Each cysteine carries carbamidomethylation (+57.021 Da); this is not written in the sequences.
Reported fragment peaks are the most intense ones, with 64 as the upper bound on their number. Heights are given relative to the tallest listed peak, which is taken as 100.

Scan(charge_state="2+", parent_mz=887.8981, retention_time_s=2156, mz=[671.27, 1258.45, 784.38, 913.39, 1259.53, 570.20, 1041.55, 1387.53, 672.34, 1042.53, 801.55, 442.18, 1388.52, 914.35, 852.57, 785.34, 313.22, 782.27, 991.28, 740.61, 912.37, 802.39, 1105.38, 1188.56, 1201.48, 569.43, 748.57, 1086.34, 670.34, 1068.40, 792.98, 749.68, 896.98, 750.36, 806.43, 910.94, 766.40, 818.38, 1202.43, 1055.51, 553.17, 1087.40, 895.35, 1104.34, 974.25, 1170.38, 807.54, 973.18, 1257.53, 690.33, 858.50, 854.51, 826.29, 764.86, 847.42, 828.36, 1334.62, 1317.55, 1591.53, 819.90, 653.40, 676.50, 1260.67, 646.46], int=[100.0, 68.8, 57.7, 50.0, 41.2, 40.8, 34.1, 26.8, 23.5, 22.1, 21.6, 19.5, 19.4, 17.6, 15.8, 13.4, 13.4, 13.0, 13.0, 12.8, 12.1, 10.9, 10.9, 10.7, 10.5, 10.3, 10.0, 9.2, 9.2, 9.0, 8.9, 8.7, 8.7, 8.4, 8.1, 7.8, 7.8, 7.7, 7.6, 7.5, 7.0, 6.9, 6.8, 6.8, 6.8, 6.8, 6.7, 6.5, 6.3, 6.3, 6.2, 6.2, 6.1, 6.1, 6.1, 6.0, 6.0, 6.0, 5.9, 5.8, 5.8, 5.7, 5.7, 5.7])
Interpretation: TASQEGCQELTQEQR[+10.0083] 0.99
Mods: a heavy SILAC label on R15
Formula: C62[13C]6H113N19[15N]4O30S
Monoisotopic mass: 1773.7827 Da
Precursor mass error: -0.6 ppm
Intensity explained: 68%
Bonds covered: 10 of 14
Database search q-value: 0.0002
Protein: Peroxisomal ATPase PEX1 (PEX1, O43933)
Species: Homo sapiens
Identified fragments:
y5 671.27
y10 1258.45
y6 784.38
y7 913.39
y10 M+1 1259.53
y4 570.20
y8 1041.55
y11 1387.53
y5 M+1 672.34
y8 M+1 1042.53
y3 442.18
y11 M+1 1388.52
y7 M+1 914.35
y6 M+1 785.34
y2 313.22
b9 991.28
y9 1201.48
b10-H2O 1086.34
y13-H2O^2 792.98
y6-H2O 766.40
y9 M+1 1202.43
y4-NH3 553.17
y7-H2O 895.35
b10 1104.34
b9-NH3 974.25
b9-H2O 973.18
y14-H2O^2 828.36
y5-H2O 653.40

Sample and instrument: organism=Homo sapiens. Sample conditions: strain: RPE-1; material: cell lysate; extract: GFP nanotrap immunoprecipitation; silac channels: GFP (light), GFP-SNX3 (medium), GFP-SNX12 (heavy). The proteins underwent trypsin digestion. Fragmentation was carried out by CID, with LTQ Orbitrap Velos as the instrument. The fragment scans are low resolution (about ±0.5 m/z).